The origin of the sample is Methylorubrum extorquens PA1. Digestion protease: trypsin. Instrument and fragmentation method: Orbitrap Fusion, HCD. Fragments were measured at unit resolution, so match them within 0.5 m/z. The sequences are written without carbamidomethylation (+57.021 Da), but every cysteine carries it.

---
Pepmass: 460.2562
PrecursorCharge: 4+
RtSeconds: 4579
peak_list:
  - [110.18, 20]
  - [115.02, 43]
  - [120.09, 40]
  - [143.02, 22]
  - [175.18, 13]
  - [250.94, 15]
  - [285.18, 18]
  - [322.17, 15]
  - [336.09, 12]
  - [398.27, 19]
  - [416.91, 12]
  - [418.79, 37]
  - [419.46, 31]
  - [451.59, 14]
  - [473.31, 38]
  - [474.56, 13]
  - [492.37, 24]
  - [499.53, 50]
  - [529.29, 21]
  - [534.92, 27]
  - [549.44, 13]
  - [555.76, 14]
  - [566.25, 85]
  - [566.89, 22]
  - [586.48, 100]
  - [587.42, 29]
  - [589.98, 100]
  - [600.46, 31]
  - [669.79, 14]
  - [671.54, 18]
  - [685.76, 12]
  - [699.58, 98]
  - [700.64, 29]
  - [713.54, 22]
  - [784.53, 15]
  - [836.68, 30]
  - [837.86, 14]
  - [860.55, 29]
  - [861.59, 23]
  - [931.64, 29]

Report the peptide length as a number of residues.
17 amino acid residues.

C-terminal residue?
Residue: arginine (R).

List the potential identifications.
AAGRDEAALFHLLNLAR
Probability correct: 99%
Not ruled out: n/a

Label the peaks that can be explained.
110.18: imm(H); 115.02: a2; 120.09: imm(F); 143.02: b2; 175.18: y1; 473.31: y4; 492.37: y8²⁺; 555.76: b16³⁺; 566.25: y15³⁺; 586.48: y5; 587.42: y5 isotope; 589.98: y16³⁺; 600.46: b6; 671.54: b7; 699.58: y6; 700.64: y6 isotope; 836.68: y7; 837.86: y7 isotope

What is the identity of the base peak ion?
The ion y5 accounts for m/z 586.48: the last 5 residues (LNLAR), charge 1+.

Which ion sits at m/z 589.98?
mz=589.98; ion=y16³⁺; description=the last 16 residues (AGRDEAALFHLLNLAR), charge 3+

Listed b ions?
b2, b6, b7 and b16.

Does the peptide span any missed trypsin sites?
The sequence shows 1: after R4.